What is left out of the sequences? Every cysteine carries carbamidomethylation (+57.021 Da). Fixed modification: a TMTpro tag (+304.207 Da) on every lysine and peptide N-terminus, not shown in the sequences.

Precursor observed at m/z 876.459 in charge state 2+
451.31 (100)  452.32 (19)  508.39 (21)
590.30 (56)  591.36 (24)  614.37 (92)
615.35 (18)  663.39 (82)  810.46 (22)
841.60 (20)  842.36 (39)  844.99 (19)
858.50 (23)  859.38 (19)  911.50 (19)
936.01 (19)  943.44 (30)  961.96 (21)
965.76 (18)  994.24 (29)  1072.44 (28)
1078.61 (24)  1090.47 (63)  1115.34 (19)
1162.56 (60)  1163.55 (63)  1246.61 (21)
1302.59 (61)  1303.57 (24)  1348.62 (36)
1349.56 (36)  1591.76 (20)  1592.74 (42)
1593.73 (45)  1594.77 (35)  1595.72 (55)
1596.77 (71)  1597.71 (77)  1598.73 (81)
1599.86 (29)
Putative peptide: VSSGEMMVGGLAPGR (prob. 60%)
Fragment ions: [(1348.62, "y14"), (1349.56, "y14 iso1")]

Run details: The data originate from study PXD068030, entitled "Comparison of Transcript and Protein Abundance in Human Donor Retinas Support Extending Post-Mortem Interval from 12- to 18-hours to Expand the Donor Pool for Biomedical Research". The origin of the sample is Homo sapiens. Experimental condition: material: retina (macular punch inferior to fovea); mixed in multiplex: post-mortem interval 12 h and 18 h, 7 donors; fraction: high pH fraction 25% acetonitrile. The peptides come from proteins digested with trypsin. The instrument in this experiment was Orbitrap Eclipse; ions were fragmented by CID. Fragment m/z values are accurate only to about 0.5.